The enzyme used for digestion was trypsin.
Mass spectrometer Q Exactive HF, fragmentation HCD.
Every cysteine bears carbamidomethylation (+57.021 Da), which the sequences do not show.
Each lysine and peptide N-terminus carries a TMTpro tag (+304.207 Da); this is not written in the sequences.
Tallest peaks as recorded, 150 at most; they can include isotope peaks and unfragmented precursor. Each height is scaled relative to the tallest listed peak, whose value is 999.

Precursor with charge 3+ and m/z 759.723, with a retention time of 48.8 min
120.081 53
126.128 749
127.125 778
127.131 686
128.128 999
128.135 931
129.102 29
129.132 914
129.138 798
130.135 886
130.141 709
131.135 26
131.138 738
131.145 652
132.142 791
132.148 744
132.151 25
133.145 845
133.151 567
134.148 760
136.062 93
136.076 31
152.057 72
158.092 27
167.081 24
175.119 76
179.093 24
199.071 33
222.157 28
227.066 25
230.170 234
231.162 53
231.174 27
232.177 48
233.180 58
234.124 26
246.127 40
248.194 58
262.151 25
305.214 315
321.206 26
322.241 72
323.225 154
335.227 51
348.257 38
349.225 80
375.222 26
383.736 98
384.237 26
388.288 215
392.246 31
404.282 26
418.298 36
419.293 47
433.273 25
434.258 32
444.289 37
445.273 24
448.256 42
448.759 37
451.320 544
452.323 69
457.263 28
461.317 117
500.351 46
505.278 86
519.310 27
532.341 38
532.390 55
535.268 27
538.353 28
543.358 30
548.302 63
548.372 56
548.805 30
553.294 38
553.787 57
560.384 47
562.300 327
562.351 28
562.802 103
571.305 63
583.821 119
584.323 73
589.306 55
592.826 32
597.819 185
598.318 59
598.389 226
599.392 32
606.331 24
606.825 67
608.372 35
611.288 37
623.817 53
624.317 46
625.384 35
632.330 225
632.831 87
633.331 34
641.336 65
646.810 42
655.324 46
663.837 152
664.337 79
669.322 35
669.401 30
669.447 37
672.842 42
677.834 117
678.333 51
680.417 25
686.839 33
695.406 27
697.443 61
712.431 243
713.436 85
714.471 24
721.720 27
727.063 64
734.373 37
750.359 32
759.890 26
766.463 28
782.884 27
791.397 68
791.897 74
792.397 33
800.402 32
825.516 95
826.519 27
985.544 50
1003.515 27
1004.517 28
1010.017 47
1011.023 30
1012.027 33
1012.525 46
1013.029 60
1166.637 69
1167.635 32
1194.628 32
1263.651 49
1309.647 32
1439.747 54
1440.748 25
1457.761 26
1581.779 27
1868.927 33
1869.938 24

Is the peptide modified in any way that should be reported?
Yes. Present: phosphorylation on S4.

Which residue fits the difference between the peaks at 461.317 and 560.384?
Peak-to-peak difference 99.067; matches valine (V), residue mass 99.068.

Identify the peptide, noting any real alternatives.
RVHS[Phospho]ENNACINFK, 0.99

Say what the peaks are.
451.320 = y(1); 598.389 = y(2); 712.431 = y(3); 825.516 = y(4); 985.544 = y(5); 461.317 = b(1); 231.162 = b(1)^2; 560.384 = b(2); 697.443 = b(3); 349.225 = b(3)^2; 611.288 = b(7)^2; 646.810 = b(8)^2; 695.406 = y(3)-NH3; 543.358 = b(2)-NH3; 680.417 = b(3)-NH3; 766.463 = b(4)-H3PO4; 383.736 = b(4)-H3PO4^2; 448.256 = b(5)-H3PO4^2; 505.278 = b(6)-H3PO4^2; 562.300 = b(7)-H3PO4^2; 1194.628 = b(8)-H3PO4; 597.819 = b(8)-H3PO4^2; 677.834 = b(9)-H3PO4^2; 734.373 = b(10)-H3PO4^2; 1581.779 = b(11)-H3PO4; 791.397 = b(11)-H3PO4^2; 532.390 = a(2); 669.447 = a(3); 727.063 = prec-H3PO4^3; 120.081 = imm. F; 305.214 = intact tag; 126.128 = reporter; 127.125 = reporter; 127.131 = reporter; 128.128 = reporter; 128.135 = reporter; 129.132 = reporter; 129.138 = reporter; 130.135 = reporter; 130.141 = reporter; 131.135 = reporter; 131.138 = reporter; 131.145 = reporter; 132.142 = reporter; 132.148 = reporter; 132.151 = reporter; 133.145 = reporter; 133.151 = reporter; 134.148 = reporter; 384.237 = b(4)-H3PO4^2 isotope; 448.759 = b(5)-H3PO4^2 isotope; 452.323 = y(1) isotope; 562.802 = b(7)-H3PO4^2 isotope; 598.318 = b(8)-H3PO4^2 isotope; 599.392 = y(2) isotope; 678.333 = b(9)-H3PO4^2 isotope; 713.436 = y(3) isotope; 791.897 = b(11)-H3PO4^2 isotope; 792.397 = b(11)-H3PO4^2 2nd isotope; 826.519 = y(4) isotope